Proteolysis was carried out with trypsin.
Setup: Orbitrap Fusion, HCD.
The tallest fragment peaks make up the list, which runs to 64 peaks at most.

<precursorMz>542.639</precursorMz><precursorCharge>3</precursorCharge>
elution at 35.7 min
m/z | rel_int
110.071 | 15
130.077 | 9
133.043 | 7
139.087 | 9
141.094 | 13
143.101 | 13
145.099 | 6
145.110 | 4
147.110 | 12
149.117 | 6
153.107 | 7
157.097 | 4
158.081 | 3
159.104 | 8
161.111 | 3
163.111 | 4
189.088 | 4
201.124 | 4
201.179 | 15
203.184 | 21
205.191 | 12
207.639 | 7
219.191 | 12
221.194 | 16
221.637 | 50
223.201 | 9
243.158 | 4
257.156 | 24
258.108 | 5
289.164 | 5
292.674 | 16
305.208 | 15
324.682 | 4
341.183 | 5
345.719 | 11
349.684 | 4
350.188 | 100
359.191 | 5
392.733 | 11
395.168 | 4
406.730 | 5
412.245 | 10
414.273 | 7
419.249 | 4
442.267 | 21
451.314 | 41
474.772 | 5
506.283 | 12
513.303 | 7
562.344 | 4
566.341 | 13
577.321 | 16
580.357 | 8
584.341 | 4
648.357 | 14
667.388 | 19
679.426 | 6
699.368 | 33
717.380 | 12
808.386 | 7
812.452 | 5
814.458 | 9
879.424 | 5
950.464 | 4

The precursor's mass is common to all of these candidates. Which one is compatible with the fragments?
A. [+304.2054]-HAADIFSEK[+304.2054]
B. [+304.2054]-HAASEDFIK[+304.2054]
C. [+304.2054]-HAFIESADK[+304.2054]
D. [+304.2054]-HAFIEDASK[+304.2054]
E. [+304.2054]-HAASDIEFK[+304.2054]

Candidate A. b and y ions matched to peaks: 14 for A, 7 for B, 6 for C, 5 for D and 7 for E.

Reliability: 0.99
What each peak is: imm(H) at 110.071 | b1^2 at 221.637 | b2^2 at 257.156 | internal AAD at 258.108 | b3^2 at 292.674 | tag ion at 305.208 | b4-H2O^2 at 341.183 | b4^2 at 350.188 | b5^2 at 406.730 | a1 at 414.273 | b1 at 442.267 | y1 at 451.314 | b2 at 513.303 | y2-H2O at 562.344 | y2 at 580.357 | b3 at 584.341 | y3 at 667.388 | b4 at 699.368 | b5 at 812.452 | y4 at 814.458